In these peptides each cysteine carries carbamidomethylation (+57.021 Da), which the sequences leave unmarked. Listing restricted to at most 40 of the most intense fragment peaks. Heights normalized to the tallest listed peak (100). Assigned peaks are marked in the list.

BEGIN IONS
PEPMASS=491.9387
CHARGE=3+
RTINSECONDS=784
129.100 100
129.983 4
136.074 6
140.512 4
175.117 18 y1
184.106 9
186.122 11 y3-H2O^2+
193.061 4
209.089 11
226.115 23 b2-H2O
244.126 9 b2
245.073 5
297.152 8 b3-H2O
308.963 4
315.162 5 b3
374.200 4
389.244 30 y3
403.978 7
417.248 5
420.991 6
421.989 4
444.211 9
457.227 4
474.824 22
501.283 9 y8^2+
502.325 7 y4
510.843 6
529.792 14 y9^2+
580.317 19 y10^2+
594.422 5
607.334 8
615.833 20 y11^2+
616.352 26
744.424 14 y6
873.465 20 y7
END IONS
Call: DKATGKEQNITIR
How sure: 0.99
Mods: none; Elemental formula: C61H108N20O22; Theoretical neutral mass: 1472.7947 Da; Share of listed intensity explained: 45%; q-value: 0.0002; Measured neutral mass: 1472.794 Da

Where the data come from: The sample derives from Arabidopsis thaliana. The study asks how the Arabidopsis circadian clock keeps a period near 24 h across ambient temperatures, focusing on the clock proteins TOC1 and PRR5 and their temperature-dependent degradation by the E3 ligase LKP2. These proteomics runs compare plants at 12 °C and 28 °C. Digestion of the proteins employed trypsin. Instrument: Orbitrap Exploris 480, HCD.